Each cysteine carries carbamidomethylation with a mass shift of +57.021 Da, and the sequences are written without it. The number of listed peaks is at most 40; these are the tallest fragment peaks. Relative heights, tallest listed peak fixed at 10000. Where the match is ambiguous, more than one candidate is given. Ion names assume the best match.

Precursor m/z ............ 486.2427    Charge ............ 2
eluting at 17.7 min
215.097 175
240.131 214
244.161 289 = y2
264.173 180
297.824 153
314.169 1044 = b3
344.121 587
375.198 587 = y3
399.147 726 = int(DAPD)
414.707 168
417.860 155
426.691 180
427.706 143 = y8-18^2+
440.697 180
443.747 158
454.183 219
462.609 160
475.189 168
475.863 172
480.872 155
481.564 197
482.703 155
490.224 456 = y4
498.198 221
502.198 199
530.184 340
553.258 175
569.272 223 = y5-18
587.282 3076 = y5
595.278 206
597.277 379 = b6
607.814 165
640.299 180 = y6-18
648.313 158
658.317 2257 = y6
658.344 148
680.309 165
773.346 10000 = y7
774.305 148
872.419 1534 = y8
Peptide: VVDAPDMPK
Reliability: 99%
Elemental formula: C42H70N10O14S; Monoisotopic mass: 970.4794 Da; Precursor mass error: -8.8 ppm; Explained intensity: 80%; Bonds covered: 7 of 8

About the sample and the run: The digesting enzyme was trypsin.